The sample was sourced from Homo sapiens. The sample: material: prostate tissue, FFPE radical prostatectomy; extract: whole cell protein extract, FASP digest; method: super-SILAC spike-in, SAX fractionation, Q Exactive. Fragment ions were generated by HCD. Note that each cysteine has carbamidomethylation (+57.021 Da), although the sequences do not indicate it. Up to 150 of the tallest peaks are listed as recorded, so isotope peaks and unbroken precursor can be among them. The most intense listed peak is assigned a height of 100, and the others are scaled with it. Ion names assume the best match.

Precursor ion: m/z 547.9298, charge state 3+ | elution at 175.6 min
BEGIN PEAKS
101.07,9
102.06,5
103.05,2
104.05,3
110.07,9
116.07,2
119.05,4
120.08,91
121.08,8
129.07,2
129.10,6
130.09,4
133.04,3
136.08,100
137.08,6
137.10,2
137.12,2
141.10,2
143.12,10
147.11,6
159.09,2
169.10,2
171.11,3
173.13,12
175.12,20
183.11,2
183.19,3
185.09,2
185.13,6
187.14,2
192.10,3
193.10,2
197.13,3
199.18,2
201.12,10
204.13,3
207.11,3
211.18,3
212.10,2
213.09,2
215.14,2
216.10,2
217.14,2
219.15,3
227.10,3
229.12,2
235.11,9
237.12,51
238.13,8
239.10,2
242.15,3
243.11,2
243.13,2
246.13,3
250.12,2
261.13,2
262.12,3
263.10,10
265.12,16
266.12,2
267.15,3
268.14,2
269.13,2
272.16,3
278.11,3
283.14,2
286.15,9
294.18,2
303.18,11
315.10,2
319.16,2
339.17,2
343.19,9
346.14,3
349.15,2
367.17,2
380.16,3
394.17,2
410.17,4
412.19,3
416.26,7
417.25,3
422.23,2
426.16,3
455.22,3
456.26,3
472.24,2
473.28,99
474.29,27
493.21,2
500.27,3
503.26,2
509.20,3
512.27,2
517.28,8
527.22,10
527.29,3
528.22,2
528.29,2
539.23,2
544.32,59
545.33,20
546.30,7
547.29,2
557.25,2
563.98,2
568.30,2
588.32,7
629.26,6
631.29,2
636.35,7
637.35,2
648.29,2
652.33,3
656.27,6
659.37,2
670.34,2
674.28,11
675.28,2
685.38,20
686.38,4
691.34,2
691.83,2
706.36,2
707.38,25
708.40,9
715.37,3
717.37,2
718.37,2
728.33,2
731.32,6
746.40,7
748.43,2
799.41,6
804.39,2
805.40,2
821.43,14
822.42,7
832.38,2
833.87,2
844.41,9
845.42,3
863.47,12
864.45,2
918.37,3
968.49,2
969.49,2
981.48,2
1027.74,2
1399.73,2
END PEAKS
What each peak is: 175.12 is y1 +R; 303.18 is y2 +Q; 416.26 is y3 +L; 473.28 is y4 +G; 544.32 is y5 +A; 707.38 is y6 +Y; 821.43 is y7 +N; 968.49 is y8 +F; 265.12 is b2 +TY; 412.19 is b3 +F; 527.22 is b4 +D; 674.28 is b5 +F; 286.15 is y2-17; 456.26 is y4-17; 527.29 is y5-17; 804.39 is y7-17; 394.17 is b3-18; 509.20 is b4-18; 656.27 is b5-18; 918.37 is b7-17; 237.12 is a2; 129.07 is AG internal; 143.12 is GL-28 internal; 171.11 is GL internal; 207.11 is YA-28 internal; 235.11 is YA internal; 242.15 is LQ internal; 250.12 is NY-28 internal; 262.12 is FN internal; 263.10 is FD internal; 278.11 is NY internal; 349.15 is NYA internal; 410.17 is FDF internal; 426.16 is YFD internal; 101.07 is immonium Q; 120.08 is immonium F; 136.08 is immonium Y; 121.08 is immonium F isotope; 137.08 is immonium Y isotope; 238.13 is a2 isotope; 266.12 is b2 isotope; 474.29 is y4 isotope; 545.33 is y5 isotope; 675.28 is b5 isotope; 805.40 is y7-17 isotope; 969.49 is y8 isotope
Proposed peptide: TYFDFFNYAGLQR 99%
Modifications: none; Molecular formula: C79H104N18O21; Calculated monoisotopic mass: 1640.7623 Da; Precursor mass error: +3.2 ppm; Bonds covered: 11 of 12; Protein's organism: Homo sapiens; Precursor neutral mass: 1640.768 Da; Residues the ladder does not order: T1-Y2